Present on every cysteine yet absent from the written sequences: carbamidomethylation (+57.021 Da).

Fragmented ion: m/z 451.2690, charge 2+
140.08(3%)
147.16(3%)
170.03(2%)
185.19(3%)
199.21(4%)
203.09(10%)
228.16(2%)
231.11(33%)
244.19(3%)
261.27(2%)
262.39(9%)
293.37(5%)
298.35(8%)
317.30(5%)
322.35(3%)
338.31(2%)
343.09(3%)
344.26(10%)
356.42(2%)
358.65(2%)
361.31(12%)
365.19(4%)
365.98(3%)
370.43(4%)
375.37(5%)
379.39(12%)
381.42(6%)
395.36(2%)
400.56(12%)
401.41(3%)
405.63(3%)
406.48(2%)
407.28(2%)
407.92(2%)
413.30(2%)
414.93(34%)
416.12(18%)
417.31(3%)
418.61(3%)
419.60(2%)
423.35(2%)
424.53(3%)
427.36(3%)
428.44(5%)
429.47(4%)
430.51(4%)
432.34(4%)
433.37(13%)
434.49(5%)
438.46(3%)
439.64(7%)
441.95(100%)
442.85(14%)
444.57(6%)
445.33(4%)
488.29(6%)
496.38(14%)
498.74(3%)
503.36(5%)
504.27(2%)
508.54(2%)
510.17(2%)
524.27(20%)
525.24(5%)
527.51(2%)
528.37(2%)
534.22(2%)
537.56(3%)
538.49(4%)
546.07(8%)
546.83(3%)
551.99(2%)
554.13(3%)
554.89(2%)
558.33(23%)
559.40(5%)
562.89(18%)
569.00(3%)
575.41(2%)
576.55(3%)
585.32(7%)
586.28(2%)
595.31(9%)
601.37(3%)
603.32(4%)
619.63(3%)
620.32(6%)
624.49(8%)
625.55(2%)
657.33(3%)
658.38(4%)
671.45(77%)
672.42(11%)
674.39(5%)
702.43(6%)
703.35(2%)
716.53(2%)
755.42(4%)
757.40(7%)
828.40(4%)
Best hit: TEIIQGLK, highly likely, 95%
PTMs: none; Matched intensity: 39%; Backbone bonds with an ion: 4 of 7; Residues the ladder does not order: T1-E2, I4-Q5, G6-L7
Explained peaks:
  147.16 y1
  203.09 a2
  231.11 b2
  317.30 y3
  344.26 b3
  441.95 precursor-H2O^2
  558.33 y5
  559.40 y5+i
  585.32 b5
  586.28 b5+i
  671.45 y6
  672.42 y6+i
  755.42 b7

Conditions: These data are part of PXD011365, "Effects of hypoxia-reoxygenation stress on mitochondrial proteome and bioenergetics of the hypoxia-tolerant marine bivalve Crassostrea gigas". The sample derives from Magallana gigas. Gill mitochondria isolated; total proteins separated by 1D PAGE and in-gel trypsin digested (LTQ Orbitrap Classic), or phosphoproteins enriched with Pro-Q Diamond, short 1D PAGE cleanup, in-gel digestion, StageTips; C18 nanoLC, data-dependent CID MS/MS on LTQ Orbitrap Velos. Conditions of this sample: material: gill mitochondria; extract: phosphoprotein-enriched mitochondrial proteins. The enzyme used for digestion was trypsin. Fragment tolerance: 0.5 m/z.